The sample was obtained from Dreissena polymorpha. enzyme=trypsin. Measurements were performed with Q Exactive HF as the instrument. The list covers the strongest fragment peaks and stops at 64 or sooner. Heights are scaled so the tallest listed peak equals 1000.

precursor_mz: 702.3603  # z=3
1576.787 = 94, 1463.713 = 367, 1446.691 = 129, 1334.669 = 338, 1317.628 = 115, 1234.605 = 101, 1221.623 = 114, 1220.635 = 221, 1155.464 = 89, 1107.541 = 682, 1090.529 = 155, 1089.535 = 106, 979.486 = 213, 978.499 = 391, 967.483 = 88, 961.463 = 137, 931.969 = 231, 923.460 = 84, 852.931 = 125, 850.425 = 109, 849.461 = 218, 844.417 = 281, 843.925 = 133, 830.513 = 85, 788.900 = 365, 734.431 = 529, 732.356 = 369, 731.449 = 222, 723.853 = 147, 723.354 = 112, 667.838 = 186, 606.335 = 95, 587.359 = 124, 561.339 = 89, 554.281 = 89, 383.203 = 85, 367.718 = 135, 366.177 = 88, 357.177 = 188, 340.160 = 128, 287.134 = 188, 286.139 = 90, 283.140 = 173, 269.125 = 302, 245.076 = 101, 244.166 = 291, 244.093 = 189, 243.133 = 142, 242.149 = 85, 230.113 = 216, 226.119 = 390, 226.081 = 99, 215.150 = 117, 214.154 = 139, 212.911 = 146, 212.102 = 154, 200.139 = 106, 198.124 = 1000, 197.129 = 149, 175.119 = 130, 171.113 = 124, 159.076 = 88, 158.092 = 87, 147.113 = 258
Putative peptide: K(+43.01)AGTQIENIEEDFRNGLK (prob. 85%)
Modified residues: carbamylation on K1
Mass error: +2.0 ppm
Intensity explained: 69%
Bonds covered: 13 of 17
Protein: F-actin cross-linking protein (DPMN_090261, A0A9D4KXE1)
Residues: 46-63
Residues whose order the peaks leave open: G3-T4, R14-L17
Explained peaks:
m/z 147.113: y_1
m/z 159.076: internal-GT
m/z 171.113: internal-GL
m/z 212.102: internal-TQ-H2O
m/z 214.154: internal-QI-CO
m/z 215.150: a_2
m/z 226.081: internal-EN-H2O
m/z 226.119: b_2-NH3
m/z 230.113: internal-TQ
m/z 242.149: internal-QI
m/z 243.133: internal-IE
m/z 244.093: internal-EN
m/z 245.076: internal-ED
m/z 269.125: internal-GTQ-H2O
m/z 283.140: b_3-NH3
m/z 287.134: internal-GTQ
m/z 357.177: internal-IEN
m/z 367.718: y_6(2+)
m/z 383.203: b_4-H2O
m/z 587.359: y_5
m/z 667.838: y_11(2+)
m/z 723.354: y_12-H2O(2+)
m/z 723.853: y_12-H2O(2+) isotope
m/z 732.356: y_12(2+)
m/z 734.431: y_6
m/z 788.900: y_13(2+)
m/z 843.925: y_14-H2O(2+)
m/z 844.417: y_14-NH3(2+)
m/z 849.461: y_7
m/z 852.931: y_14(2+)
m/z 923.460: y_16-NH3(2+)
m/z 931.969: y_16(2+)
m/z 967.483: y_17(2+)
m/z 978.499: y_8
m/z 1089.535: y_9-H2O
m/z 1107.541: y_9
m/z 1220.635: y_10
m/z 1334.669: y_11
m/z 1446.691: y_12-NH3
m/z 1463.713: y_12
m/z 1576.787: y_13